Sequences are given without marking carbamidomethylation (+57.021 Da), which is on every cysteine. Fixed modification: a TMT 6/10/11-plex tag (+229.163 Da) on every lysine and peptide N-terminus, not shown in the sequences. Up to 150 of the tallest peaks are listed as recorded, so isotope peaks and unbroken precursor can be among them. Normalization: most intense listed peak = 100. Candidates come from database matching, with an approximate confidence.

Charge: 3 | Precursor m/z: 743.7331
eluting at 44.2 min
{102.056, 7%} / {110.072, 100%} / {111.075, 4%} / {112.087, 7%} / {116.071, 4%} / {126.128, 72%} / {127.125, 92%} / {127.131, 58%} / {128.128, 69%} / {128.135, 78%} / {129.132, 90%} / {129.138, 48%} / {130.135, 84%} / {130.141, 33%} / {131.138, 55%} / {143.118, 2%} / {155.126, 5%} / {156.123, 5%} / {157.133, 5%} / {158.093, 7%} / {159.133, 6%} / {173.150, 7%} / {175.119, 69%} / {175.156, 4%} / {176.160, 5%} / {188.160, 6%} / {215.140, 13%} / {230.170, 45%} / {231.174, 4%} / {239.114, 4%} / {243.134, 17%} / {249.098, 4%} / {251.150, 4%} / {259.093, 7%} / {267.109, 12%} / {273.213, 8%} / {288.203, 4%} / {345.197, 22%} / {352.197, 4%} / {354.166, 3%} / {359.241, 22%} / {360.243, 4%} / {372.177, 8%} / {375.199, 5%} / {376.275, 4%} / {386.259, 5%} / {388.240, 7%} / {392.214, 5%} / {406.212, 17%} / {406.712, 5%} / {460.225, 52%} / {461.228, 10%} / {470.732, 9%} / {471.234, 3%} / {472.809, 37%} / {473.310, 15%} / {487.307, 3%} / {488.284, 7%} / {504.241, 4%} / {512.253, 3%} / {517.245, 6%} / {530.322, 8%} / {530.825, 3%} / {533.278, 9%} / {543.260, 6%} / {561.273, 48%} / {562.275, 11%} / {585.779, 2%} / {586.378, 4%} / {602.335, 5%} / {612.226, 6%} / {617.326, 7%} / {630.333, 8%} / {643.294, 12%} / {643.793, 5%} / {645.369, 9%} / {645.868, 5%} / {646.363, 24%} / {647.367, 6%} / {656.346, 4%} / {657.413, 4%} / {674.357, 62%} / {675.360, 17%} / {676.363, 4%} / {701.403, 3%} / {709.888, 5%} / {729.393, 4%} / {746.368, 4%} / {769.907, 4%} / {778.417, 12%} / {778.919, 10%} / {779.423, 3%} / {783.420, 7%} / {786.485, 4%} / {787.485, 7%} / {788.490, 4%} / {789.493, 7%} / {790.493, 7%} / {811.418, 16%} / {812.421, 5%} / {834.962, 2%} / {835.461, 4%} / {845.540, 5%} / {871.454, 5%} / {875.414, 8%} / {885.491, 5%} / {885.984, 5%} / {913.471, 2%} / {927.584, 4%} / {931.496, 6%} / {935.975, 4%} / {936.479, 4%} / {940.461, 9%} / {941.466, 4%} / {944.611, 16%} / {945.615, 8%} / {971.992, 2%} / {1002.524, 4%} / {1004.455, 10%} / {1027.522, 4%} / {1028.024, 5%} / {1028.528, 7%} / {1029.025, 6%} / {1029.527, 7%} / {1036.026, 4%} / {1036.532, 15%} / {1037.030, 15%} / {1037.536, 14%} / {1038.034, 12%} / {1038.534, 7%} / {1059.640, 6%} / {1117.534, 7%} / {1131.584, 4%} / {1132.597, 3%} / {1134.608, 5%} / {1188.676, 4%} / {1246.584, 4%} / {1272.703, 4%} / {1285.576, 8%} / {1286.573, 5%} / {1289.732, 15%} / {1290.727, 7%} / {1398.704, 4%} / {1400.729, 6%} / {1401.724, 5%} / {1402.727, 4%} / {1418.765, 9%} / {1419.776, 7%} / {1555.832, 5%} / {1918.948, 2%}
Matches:
1. DDTLHETEDVKEAIR: 0.99
Formula: C89[13C]8H159N23[15N]2O34; Monoisotopic mass: 2228.1690 Da; Error: +3.8 ppm; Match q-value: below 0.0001; Observed mass: 2228.177 Da; Order not fixed by the main ion series: none
Peak assignments: 175.119 [y(1)], 288.203 [y(2)], 359.241 [y(3)], 488.284 [y(4)], 845.540 [y(5)], 944.611 [y(6)], 472.809 [y(6) 2+], 1059.640 [y(7)], 530.322 [y(7) 2+], 1188.676 [y(8)], 1289.732 [y(9)], 645.369 [y(9) 2+], 1418.765 [y(10)], 709.888 [y(10) 2+], 1555.832 [y(11)], 778.417 [y(11) 2+], 834.962 [y(12) 2+], 885.491 [y(13) 2+], 345.197 [b(1)], 460.225 [b(2)], 561.273 [b(3)], 674.357 [b(4)], 811.418 [b(5)], 406.212 [b(5) 2+], 940.461 [b(6)], 470.732 [b(6) 2+], 585.779 [b(8) 2+], 1285.576 [b(9)], 643.294 [b(9) 2+], 871.454 [b(11) 2+], 935.975 [b(12) 2+], 158.093 [y(1)-NH3], 927.584 [y(6)-NH3], 1272.703 [y(9)-NH3], 769.907 [y(11)-NH3 2+], 543.260 [b(3)-H2O], 656.346 [b(4)-H2O], 512.253 [b(7)-H2O 2+], 533.278 [a(3)], 646.363 [a(4)], 783.420 [a(5)], 215.140 [int(TL)], 239.114 [int(HE-CO)], 249.098 [int(HE-H2O)], 251.150 [int(LH)], 267.109 [int(HE)], 352.197 [int(TLH)], 487.307 [int(KE)], 586.378 [int(VKE)], 657.413 [int(VKEA)], 701.403 [int(EDVK)], 102.056 [immonium E], 110.072 [immonium H], 112.087 [immonium R-NH3], 230.170 [intact tag], 126.128 [tag reporter], 127.125 [tag reporter], 127.131 [tag reporter], 128.128 [tag reporter], 128.135 [tag reporter], 129.132 [tag reporter], 129.138 [tag reporter], 130.135 [tag reporter], 130.141 [tag reporter], 131.138 [tag reporter], 111.075 [immonium H isotope], 231.174 [intact tag isotope], 360.243 [y(3) isotope], 406.712 [b(5) 2+ isotope], 461.228 [b(2) isotope], 471.234 [b(6) 2+ isotope], 473.310 [y(6) 2+ isotope], 530.825 [y(7) 2+ isotope], 562.275 [b(3) isotope], 643.793 [b(9) 2+ isotope], 645.868 [y(9) 2+ isotope], 647.367 [a(4) isotope], 675.360 [b(4) isotope], 676.363 [b(4) 2nd isotope], 778.919 [y(11) 2+ isotope], 779.423 [y(11) 2+ 2nd isotope], 812.421 [b(5) isotope], 936.479 [b(12) 2+ isotope], 941.466 [b(6) isotope], 945.615 [y(6) isotope], 1286.573 [b(9) isotope], 1290.727 [y(9) isotope], 1419.776 [y(10) isotope]

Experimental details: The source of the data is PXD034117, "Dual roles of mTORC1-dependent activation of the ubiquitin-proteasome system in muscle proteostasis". Taxonomy: Mus musculus. Recorded for this sample: material: skeletal muscle. Cleaved with trypsin. Acquisition instrument: Q Exactive HF.